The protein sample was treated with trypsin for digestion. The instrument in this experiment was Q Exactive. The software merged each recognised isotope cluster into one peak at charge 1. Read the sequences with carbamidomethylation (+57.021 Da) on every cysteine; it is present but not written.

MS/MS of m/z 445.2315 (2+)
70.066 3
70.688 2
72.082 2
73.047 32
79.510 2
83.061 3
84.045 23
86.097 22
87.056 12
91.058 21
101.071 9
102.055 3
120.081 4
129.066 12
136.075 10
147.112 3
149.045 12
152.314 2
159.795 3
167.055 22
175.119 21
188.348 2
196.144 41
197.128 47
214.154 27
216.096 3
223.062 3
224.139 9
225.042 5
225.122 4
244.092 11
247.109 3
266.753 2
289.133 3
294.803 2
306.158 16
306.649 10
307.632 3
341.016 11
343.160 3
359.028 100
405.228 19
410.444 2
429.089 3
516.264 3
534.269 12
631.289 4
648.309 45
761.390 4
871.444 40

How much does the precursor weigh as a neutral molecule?
888.448 Da, obtained as 2 × (m/z − 1.00728).

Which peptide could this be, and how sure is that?
1) QINEVMR (99%)

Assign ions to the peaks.
y5 648.309 | a2 214.154 | immonium E-H2O 84.045 | immonium L/I 86.097 | y1 175.119 | y3 405.228 | y2 306.158 | immonium N 87.056 | y4 534.269 | a1 101.071 | b2-H2O 224.139 | y5-NH3 631.289 | b2-NH3 225.122 | y6 761.390 | y2-NH3 289.133 | NEV internal 343.160 | y4-H2O 516.264 | immonium E 102.055 | immonium V 72.082

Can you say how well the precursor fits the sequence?
theoretical_mz=445.2316; error=-0.3 ppm.

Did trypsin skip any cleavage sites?
No.

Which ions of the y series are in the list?
y1, y2, y3, y4, y5 and y6.

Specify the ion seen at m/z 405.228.
The identity of the m/z 405.228 peak is y3: the last 3 residues (VMR), charge 1+.